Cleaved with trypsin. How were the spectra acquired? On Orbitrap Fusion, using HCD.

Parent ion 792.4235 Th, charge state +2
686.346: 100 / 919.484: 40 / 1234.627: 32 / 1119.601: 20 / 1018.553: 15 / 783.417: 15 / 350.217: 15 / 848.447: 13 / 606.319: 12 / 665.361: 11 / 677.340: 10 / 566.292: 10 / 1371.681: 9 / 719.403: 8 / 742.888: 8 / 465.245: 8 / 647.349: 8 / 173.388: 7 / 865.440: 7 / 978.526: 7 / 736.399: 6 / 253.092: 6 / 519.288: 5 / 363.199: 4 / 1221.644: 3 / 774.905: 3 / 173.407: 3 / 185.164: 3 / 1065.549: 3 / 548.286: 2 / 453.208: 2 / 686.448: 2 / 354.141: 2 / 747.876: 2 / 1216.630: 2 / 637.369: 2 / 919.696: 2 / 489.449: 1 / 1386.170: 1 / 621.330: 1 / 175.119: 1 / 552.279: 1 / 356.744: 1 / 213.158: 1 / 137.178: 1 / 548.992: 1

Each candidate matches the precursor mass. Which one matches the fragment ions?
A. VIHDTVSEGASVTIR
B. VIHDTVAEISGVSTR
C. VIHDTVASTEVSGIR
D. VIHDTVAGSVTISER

(B)

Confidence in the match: high
Matched peaks: y13 2+ at 686.346, y9 at 919.484, y12 at 1234.627, y11 at 1119.601, y10 at 1018.553, p-H2O 2+ at 783.417, b3 at 350.217, y8 at 848.447, y6 at 606.319, b6 at 665.361, y13-H2O 2+ at 677.340, b5 at 566.292, y13 at 1371.681, y7 at 719.403, y14 2+ at 742.888, b4 at 465.245, b6-H2O at 647.349, b8 at 865.440, b9 at 978.526, b7 at 736.399, internal HD at 253.092, y5 at 519.288, y3 at 363.199, b12 at 1221.644, a2 at 185.164, b10 at 1065.549, b5-H2O at 548.286, internal HDTV at 453.208, internal HDT at 354.141, a6 at 637.369, y1 at 175.119, b2 at 213.158